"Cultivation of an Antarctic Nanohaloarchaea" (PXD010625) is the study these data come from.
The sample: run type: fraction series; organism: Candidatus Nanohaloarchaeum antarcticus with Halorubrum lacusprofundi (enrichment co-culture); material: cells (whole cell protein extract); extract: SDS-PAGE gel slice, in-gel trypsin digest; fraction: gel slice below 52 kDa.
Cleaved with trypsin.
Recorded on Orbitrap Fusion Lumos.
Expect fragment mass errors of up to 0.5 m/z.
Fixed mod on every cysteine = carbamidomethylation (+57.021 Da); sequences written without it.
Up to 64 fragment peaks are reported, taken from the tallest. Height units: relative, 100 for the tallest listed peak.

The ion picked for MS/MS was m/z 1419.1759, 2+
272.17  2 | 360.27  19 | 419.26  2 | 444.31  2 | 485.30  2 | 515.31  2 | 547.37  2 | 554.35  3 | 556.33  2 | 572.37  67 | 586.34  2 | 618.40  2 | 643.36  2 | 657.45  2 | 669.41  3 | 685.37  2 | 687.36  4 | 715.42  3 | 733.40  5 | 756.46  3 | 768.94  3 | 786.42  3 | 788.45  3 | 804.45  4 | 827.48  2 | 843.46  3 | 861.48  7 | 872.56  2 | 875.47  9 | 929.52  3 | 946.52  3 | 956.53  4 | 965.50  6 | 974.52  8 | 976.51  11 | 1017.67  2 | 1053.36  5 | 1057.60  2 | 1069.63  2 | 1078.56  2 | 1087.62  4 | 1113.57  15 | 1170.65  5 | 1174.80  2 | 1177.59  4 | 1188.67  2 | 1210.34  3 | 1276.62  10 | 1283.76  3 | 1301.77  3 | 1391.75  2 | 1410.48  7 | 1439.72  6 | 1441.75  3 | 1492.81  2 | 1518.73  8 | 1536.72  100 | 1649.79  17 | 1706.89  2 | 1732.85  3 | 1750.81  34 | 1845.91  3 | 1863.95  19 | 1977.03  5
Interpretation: FAAEAGADAGLITLPYYHTSTDPDGQR
How sure: secure, 99%
Molecular formula: C125H185N33O43
Explained intensity: 88%
Backbone bonds with an ion: 19 of 26
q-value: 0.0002
Residues whose order the peaks leave open: F1-E4, A5-G6, P23-D24, G25-R27
Peak assignments: 272.17 -> b3-18, 360.27 -> y3, 419.26 -> b4, 547.37 -> b6, 554.35 -> y5-18, 572.37 -> y5, 618.40 -> b7, 669.41 -> y6-18, 687.36 -> y6, 715.42 -> b8-18, 733.40 -> b8, 768.94 -> y13(2+), 786.42 -> b9-18, 788.45 -> y7, 804.45 -> b9, 843.46 -> b10-18, 861.48 -> b10, 875.47 -> y8, 946.52 -> a11, 956.53 -> b11-18, 974.52 -> b11, 976.51 -> y9, 1069.63 -> b12-18, 1087.62 -> b12, 1113.57 -> y10, 1170.65 -> b13-18, 1188.67 -> b13, 1210.34 -> y23(2+), 1276.62 -> y11, 1283.76 -> b14-18, 1301.77 -> b14, 1410.48 -> prec-18(2+), 1439.72 -> y12, 1518.73 -> y13-18, 1536.72 -> y13, 1649.79 -> y14, 1706.89 -> b17-18, 1732.85 -> y15-18, 1750.81 -> y15, 1845.91 -> y16-18, 1863.95 -> y16, 1977.03 -> y17